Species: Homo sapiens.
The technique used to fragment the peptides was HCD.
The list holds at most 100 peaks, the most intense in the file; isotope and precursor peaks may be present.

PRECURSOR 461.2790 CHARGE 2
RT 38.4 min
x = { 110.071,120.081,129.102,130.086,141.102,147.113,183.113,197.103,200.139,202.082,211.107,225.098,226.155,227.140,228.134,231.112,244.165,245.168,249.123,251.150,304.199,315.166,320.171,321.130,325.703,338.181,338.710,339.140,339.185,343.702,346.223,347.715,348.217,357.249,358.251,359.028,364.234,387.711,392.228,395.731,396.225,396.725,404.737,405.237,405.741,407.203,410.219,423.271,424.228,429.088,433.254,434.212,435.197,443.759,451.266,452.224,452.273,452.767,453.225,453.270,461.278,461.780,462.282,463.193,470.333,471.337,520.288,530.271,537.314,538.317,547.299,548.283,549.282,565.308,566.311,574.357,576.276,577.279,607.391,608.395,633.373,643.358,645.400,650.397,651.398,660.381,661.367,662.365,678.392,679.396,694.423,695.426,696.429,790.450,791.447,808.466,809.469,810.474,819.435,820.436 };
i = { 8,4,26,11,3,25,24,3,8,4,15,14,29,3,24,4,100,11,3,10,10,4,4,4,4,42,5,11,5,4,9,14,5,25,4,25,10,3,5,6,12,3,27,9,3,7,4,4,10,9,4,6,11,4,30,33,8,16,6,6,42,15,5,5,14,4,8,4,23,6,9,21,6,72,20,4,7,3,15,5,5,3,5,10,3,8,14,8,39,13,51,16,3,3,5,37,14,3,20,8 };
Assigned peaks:
147.11: y1 +K
244.17: y2 +P
357.25: y3 +L
470.33: y4 +L
607.39: y5 +H
304.20: y5²⁺
694.42: y6 +S
347.72: y6²⁺
808.47: y7 +N
404.74: y7²⁺
228.13: b2 +LN
315.17: b3 +S
452.22: b4 +H
565.31: b5 +L
678.39: b6 +L
129.10: y1-H2O
130.09: y1-NH3
226.16: y2-H2O
227.14: y2-NH3
338.71: y6-H2O²⁺
790.45: y7-H2O
791.45: y7-NH3
395.73: y7-H2O²⁺
396.23: y7-NH3²⁺
211.11: b2-NH3
434.21: b4-H2O
435.20: b4-NH3
547.30: b5-H2O
548.28: b5-NH3
660.38: b6-H2O
661.37: b6-NH3
200.14: a2
424.23: a4
537.31: a5
650.40: a6
452.77: prec-NH3²⁺
461.28: prec²⁺
197.10: int SH-CO
202.08: int NS
225.10: int SH
251.15: int HL
320.17: int SHL-H2O
321.13: int NSH-H2O
338.18: int SHL
339.14: int NSH
364.23: int HLL
451.27: int SHLL
110.07: H immonium
245.17: y2 M+1
339.19: int SHL M+1
348.22: y6²⁺ M+1
358.25: y3 M+1
396.73: y7-NH3²⁺ M+1
405.24: y7²⁺ M+1
405.74: y7²⁺ M+2
452.27: int SHLL M+1
453.23: b4 M+1
453.27: prec-NH3²⁺ M+1
461.78: prec²⁺ M+1
462.28: prec²⁺ M+2
471.34: y4 M+1
538.32: a5 M+1
549.28: b5-NH3 M+1
566.31: b5 M+1
608.40: y5 M+1
651.40: a6 M+1
662.37: b6-NH3 M+1
679.40: b6 M+1
695.43: y6 M+1
696.43: y6 M+2
809.47: y7 M+1
810.47: y7 M+2
What it could be:
- LNSHLLPK - 99%
PTMs: none
Chemical formula: C42H72N12O11
Monoisotopic mass: 920.5444 Da
Mass error: -1.0 ppm
Taxon: Homo sapiens